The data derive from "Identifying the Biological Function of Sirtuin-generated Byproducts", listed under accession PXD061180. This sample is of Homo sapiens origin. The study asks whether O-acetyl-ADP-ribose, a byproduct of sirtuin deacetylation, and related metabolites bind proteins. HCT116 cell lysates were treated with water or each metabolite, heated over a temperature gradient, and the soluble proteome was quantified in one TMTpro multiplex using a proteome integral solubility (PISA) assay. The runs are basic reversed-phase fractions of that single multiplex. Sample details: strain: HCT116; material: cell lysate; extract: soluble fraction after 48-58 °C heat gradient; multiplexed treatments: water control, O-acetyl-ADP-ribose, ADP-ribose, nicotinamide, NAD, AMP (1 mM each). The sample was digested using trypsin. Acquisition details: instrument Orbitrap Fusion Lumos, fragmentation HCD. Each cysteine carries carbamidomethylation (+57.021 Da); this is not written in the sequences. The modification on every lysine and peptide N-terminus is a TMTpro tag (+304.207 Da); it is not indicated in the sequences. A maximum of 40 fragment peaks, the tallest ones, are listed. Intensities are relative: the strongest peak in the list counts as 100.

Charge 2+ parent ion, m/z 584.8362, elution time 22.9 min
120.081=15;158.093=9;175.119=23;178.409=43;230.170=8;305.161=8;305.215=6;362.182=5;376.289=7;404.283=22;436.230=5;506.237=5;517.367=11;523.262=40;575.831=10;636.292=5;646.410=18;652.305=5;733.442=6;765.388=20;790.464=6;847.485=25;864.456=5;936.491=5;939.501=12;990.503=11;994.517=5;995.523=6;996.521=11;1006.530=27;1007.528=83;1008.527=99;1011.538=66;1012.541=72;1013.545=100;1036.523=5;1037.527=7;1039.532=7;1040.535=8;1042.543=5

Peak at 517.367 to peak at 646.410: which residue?
Here the gap is 129.043, a match for glutamate (E) with its residue mass of 129.043.

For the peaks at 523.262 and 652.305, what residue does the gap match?
A residue mass of 129.043, that of glutamate (E), matches the observed gap of 129.043.

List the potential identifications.
VLESGGFR (confidence 99%)

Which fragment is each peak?
175.119 is y1, 436.230 is y4, 523.262 is y5, 652.305 is y6, 765.388 is y7, 404.283 is b1, 517.367 is b2, 646.410 is b3, 733.442 is b4, 790.464 is b5, 847.485 is b6, 158.093 is y1-NH3, 305.161 is y2-NH3, 362.182 is y3-NH3, 506.237 is y5-NH3, 376.289 is a1, 575.831 is p-H2O++, 120.081 is Imm-F, 305.215 is intact tag

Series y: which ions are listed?
y1, y4, y5, y6 and y7.

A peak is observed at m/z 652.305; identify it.
Assignment for m/z 652.305: y6, i.e. the last 6 residues (ESGGFR), charge 1+.

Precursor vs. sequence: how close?
The calculated m/z comes out at 584.8359, for an error of +0.5 ppm.